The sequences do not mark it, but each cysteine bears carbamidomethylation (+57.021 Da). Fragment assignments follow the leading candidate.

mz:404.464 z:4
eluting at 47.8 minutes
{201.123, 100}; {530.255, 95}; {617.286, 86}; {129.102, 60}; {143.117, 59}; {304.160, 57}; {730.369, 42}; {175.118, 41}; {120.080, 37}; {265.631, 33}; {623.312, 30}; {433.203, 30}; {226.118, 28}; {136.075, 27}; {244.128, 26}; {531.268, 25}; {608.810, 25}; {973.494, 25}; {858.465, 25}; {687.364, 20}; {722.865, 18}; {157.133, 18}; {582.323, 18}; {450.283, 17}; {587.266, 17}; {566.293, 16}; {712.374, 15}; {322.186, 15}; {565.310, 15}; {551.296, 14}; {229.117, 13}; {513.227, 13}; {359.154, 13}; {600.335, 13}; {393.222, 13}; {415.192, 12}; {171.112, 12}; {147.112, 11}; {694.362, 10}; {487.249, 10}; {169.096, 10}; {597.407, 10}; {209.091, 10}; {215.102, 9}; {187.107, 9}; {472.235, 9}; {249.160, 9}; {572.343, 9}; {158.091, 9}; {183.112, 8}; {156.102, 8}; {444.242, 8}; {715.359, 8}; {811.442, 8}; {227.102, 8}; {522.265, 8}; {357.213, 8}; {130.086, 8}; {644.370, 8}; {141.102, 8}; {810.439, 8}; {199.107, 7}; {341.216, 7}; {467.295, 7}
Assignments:
175.118 → y1 +R
304.160 → y2 +E
433.203 → y3 +E
530.255 → y4 +P
265.631 → y4²⁺
617.286 → y5 +S
730.369 → y6 +L
858.465 → y7 +K
973.494 → y8 +D
487.249 → y8²⁺
551.296 → y9²⁺ +K
608.810 → y10²⁺ +D
722.865 → y12²⁺ +DI
171.112 → b2 +AV
158.091 → y1-NH3
415.192 → y3-H2O
513.227 → y4-NH3
143.117 → a2
183.112 → internal-LS-H2O
187.107 → internal-VD-CO
199.107 → internal-PE-CO
201.123 → internal-LS
209.091 → internal-PE-H2O
215.102 → internal-VD
227.102 → internal-PE
229.117 → internal-DI
244.128 → internal-DK
357.213 → internal-IDK
359.154 → internal-DKD
444.242 → internal-DKLS
472.235 → internal-DIDK
Possible identities:
1) AVDIDKDKLSPEER, 99%
Modifications: none
Molecular formula: C68H115N19O26
Calculated mass: 1613.8261 Da
Explained intensity: 62%
Cleavages seen: 11 of 13
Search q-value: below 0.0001
Protein match: Polypeptide N-acetylgalactosaminyltransferase (MEDL_27625, A0A8S3RZH6)
Location: 144-157
Protein's organism: Mytilus edulis
Precursor neutral mass: 1613.827 Da

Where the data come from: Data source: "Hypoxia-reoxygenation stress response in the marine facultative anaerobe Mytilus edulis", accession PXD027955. The sample comes from Mytilus edulis. Recorded for this sample: material: digestive gland mitochondria; extract: phosphoprotein enrichment; treatment: hypoxia-reoxygenation (10 min anoxia, 15 min reoxygenation). Proteins were cut into peptides with trypsin. Instrument = Q Exactive.